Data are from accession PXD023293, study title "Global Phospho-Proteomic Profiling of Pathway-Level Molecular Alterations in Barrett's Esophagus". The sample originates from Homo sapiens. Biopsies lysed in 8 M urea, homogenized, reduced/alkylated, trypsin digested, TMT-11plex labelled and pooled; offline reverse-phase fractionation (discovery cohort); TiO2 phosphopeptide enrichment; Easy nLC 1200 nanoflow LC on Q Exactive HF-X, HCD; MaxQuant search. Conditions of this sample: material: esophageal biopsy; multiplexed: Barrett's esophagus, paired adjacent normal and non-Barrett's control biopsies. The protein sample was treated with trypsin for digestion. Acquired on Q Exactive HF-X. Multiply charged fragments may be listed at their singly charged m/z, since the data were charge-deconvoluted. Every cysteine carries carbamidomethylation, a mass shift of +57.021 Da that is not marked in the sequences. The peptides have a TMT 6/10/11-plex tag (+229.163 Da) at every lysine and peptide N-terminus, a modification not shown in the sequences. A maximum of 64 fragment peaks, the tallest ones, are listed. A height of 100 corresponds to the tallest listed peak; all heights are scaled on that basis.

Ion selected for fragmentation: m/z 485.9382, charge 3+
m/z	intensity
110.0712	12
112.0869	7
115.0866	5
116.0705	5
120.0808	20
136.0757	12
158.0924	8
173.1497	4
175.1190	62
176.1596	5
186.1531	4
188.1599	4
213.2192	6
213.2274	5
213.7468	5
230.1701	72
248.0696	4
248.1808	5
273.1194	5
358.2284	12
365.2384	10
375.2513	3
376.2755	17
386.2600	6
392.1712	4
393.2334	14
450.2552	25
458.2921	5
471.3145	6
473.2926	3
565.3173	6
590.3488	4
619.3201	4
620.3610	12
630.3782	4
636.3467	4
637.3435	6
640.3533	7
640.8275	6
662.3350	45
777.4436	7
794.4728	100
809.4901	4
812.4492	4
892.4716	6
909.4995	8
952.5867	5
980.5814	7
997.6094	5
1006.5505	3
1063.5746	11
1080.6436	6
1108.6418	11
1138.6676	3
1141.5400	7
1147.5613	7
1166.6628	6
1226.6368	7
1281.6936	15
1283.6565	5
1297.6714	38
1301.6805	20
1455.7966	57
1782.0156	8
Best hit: YGPDFKDR, 99%
Modifications: only the fixed ones
Cleavages seen: 6 of 7
Protein match: Periplakin (PPL, O60437)
Species: Homo sapiens
Measured neutral mass: 1454.793 Da
Order not shown by the fragments: F5-K6
Fragment annotation: 794.4728: y4, 230.1701: whole tag, 175.1190: y1, 1455.7966: parent, 662.3350: b4, 450.2552: b2, 120.0808: Imm-F, 1281.6936: b7, 393.2334: b1, 136.0757: Imm-Y, 620.3610: internal DFK, 1063.5746: y7, 365.2384: a1, 909.4995: y5, 158.0924: y1-NH3, 777.4436: y4-NH3, 112.0869: Imm-R-NH3, 892.4716: y5-NH3, 1166.6628: b6, 273.1194: y2-NH3, 630.3782: y3-NH3, 1006.5505: y6, 473.2926: internal KD, 1138.6676: a6